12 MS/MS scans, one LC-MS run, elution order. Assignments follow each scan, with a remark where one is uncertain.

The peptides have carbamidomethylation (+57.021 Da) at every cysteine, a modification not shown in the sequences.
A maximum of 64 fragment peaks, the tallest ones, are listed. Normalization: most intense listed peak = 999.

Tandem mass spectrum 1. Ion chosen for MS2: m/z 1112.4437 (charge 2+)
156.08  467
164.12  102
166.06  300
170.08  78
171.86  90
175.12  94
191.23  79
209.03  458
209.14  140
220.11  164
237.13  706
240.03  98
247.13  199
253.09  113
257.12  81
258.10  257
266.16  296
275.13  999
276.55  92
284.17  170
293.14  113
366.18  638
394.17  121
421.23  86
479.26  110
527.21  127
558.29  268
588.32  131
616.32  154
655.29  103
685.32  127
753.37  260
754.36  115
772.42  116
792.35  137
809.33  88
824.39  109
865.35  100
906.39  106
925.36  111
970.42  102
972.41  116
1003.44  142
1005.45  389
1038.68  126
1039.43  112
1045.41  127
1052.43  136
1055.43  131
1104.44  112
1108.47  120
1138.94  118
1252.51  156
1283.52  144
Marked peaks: none made
Proposed peptide: unassigned

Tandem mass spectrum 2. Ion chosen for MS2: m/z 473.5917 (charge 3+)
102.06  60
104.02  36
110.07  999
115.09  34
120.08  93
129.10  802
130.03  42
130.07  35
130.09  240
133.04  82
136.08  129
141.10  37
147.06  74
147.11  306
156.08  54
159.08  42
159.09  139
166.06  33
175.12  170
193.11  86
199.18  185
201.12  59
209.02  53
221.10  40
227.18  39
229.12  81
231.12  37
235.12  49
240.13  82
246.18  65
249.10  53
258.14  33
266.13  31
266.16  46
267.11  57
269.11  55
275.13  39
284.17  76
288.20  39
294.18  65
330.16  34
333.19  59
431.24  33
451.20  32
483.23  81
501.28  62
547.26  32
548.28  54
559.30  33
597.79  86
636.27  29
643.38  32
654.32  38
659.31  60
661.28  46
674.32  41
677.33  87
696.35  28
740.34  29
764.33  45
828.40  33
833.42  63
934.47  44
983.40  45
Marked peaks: Imm-E 102.06, Imm-H 110.07, y1-H2O 129.10, y1-NH3 130.09, Imm-Y 136.08, y1 147.11, internal-GTV-H2O 240.13, internal-GTV 258.14, y2-H2O 266.16, y2 284.17, y5-H2O 2+ 330.16, y4 548.28, b11-H2O 2+ 559.30, b7 643.38, y5-H2O 659.31, y5 677.33, y7 833.42, y8 934.47
Proposed peptide: VKGTVTGVETYHK (fairly confident)
Molecular formula: C63H103N17O20
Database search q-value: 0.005

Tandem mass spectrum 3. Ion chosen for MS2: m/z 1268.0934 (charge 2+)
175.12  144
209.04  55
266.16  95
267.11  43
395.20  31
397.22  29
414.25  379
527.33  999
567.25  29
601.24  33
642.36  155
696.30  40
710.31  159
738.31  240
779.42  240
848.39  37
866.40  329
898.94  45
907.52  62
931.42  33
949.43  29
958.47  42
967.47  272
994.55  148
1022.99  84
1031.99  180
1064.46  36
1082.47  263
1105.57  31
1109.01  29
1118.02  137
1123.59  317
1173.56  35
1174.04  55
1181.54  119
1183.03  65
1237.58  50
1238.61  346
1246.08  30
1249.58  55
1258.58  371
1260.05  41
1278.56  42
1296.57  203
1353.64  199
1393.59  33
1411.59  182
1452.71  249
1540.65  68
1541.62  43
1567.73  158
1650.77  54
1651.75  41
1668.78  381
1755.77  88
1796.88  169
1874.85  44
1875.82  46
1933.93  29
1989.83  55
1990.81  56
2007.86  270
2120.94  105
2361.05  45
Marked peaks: none made
Proposed peptide: no confident match

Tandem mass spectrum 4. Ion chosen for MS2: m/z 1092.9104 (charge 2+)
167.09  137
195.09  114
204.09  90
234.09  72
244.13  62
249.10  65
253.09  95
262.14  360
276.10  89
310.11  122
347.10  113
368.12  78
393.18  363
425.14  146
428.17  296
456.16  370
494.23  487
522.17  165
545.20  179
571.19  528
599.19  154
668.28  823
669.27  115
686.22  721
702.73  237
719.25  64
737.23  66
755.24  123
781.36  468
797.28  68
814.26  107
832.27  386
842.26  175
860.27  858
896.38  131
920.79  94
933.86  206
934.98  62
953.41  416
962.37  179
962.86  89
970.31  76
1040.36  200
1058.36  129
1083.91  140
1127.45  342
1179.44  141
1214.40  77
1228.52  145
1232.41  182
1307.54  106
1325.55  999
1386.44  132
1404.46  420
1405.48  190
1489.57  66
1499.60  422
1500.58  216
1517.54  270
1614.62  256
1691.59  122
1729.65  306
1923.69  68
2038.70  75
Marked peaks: none made
Proposed peptide: not identified

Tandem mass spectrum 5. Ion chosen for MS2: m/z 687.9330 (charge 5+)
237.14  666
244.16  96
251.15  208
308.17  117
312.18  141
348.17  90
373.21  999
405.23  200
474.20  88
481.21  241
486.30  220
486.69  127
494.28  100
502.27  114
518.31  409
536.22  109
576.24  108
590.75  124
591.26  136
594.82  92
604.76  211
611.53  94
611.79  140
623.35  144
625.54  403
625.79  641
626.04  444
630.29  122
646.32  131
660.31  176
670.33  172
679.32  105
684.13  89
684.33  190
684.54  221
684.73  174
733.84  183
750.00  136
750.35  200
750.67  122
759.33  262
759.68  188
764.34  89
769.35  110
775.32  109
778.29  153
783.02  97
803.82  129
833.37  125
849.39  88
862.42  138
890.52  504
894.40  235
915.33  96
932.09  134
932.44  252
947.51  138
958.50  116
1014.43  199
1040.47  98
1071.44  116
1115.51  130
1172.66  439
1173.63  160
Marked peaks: none made
Proposed peptide: unidentified

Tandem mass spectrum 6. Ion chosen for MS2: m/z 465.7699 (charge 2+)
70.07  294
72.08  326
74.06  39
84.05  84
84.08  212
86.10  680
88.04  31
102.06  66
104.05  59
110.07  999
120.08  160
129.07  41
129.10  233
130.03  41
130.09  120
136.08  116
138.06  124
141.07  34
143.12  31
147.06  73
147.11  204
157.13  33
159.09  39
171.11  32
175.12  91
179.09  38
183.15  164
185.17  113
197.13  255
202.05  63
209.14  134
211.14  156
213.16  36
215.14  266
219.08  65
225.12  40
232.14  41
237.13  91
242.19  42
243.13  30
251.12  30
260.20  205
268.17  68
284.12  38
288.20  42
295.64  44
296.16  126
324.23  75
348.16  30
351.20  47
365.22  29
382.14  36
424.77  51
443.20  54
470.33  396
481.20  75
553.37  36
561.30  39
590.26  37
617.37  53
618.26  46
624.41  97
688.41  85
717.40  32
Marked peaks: Imm-P 70.07, Imm-E-H2O 84.05, Imm-K-NH3 84.08, Imm-L/I 86.10, a1 102.06, Imm-M 104.05, y1-H2O 129.10, y1-NH3 130.09, y1 147.11, a2 215.14, b2-H2O 225.12, y2-H2O 242.19, b2 243.13, y2 260.20, b3-H2O 296.16, internal-PIL 324.23, b4-H2O 443.20, y4 470.33, y5-CH4SO 553.37, y5 617.37, y6-CH4SO 624.41, y6 688.41
Proposed peptide: ELAM[+15.9949]PILK (fairly confident)
Molecular formula: C42H75N9O12S
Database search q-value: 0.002

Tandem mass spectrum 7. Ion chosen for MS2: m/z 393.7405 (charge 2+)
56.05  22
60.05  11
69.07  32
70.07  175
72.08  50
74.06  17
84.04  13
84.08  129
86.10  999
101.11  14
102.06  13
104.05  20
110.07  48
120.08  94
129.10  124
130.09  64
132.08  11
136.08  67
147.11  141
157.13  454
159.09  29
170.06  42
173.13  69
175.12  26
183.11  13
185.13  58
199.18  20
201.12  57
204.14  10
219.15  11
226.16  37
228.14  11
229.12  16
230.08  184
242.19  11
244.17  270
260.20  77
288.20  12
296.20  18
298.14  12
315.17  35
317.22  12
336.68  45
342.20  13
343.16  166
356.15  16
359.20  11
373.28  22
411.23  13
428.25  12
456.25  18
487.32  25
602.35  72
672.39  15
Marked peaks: Imm-K-NH3 84.08, Imm-L/I 86.10, Imm-K 101.11, y1-H2O 129.10, y1-NH3 130.09, y1 147.11, a2 157.13, b2 185.13, internal-ID-CO 201.12, internal-NL 228.14, internal-ID 229.12, internal-DN 230.08, y2-H2O 242.19, y4 2+ 244.17, y2 260.20, internal-IDN 343.16, y3 373.28, internal-IDNL 456.25, y4 487.32, y5 602.35
Proposed peptide: AIDNLLK (leaning)

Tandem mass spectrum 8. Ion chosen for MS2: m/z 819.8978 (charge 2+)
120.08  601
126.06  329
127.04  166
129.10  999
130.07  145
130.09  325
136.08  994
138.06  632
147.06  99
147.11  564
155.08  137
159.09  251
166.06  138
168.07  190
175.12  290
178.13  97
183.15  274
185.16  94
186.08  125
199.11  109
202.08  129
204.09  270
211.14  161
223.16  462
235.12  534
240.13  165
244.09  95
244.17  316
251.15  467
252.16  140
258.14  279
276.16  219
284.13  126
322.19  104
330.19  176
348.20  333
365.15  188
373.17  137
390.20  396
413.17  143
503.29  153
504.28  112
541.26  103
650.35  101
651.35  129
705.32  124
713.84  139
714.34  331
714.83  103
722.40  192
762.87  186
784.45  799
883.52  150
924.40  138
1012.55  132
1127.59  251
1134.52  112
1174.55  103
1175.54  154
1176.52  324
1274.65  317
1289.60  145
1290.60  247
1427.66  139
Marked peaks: Imm-F 120.08, Imm-Y 136.08, y1 175.12, b2 202.08, b3 365.15, y12 2+ 762.87, y6 784.45, y7 883.52, y8 1012.55, y9 1127.59, y10 1274.65
Proposed peptide: NSYFDEVPYHVIR (fairly confident)
Molecular formula: C76H107N19O22
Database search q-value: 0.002

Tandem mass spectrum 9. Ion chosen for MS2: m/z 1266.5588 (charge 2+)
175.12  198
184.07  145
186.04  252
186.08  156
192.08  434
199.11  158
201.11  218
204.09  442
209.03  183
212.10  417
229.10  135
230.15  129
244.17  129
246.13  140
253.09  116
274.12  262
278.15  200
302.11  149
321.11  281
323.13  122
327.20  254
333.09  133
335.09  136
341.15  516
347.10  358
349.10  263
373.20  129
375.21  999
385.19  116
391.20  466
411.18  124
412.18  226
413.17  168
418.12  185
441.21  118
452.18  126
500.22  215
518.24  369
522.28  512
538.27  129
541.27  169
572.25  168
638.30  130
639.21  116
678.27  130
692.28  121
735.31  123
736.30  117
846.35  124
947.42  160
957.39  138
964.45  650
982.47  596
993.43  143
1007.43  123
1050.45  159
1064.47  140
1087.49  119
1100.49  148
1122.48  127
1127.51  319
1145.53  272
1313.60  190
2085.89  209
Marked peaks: none made
Proposed peptide: not identified

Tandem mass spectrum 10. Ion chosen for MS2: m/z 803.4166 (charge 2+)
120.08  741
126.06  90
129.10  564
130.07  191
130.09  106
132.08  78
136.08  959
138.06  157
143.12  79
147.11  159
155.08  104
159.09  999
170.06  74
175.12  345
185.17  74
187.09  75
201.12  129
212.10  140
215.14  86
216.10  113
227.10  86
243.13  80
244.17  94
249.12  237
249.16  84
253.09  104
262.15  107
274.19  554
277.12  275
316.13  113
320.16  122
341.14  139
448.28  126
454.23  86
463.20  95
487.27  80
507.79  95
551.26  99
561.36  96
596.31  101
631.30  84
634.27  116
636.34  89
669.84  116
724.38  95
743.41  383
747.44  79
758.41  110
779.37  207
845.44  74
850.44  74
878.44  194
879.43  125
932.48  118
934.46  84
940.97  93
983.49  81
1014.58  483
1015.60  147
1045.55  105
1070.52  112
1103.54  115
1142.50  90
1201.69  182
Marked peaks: Imm-F 120.08, y1-H2O 129.10, y1-NH3 130.09, y1 147.11, Imm-W 159.09, a2 249.12, b2 277.12, internal-PDQ 341.14, y4 448.28, internal-PDQL 454.23, b3 463.20, y9 2+ 507.79, y5 561.36, y9 1014.58
Proposed peptide: FEWEPDQLLSLTK (leaning)

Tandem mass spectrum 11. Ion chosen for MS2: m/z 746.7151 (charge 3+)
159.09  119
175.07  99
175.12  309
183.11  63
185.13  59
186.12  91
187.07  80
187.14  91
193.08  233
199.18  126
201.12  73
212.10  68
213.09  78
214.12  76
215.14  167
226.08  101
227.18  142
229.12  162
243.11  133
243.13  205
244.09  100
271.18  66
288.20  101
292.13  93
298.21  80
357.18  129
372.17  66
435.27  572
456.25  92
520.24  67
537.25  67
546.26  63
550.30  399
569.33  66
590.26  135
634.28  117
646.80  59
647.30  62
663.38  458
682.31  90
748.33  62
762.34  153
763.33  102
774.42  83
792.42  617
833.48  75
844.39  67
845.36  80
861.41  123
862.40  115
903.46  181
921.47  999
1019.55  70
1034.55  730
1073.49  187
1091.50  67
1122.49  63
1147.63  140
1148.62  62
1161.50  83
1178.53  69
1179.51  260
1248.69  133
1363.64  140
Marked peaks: none made
Proposed peptide: no confident match
A peptide near this m/z would explain some peaks: IDYQNQVQTLLEEIDFIR/3 at m/z 746.38, with y1 175.12, b2 229.12, y2 288.20, y3 435.27, b4 520.24, y4 550.30, b5 634.28, y5 663.38, b6 762.34, y6 792.42, b7 861.41, y7 921.47, y8 1034.55, y9 1147.63

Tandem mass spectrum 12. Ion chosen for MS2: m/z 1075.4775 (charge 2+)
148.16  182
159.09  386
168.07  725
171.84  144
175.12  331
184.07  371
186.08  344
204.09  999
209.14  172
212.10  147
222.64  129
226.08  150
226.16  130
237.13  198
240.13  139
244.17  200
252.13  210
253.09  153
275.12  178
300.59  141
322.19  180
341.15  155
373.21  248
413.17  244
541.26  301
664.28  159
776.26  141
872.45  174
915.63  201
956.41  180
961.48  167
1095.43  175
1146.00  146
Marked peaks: none made
Proposed peptide: unidentified

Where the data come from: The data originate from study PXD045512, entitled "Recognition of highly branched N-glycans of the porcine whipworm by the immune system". Species: Trichuris suis. The digesting enzyme was trypsin. Spectra were acquired on Q Exactive.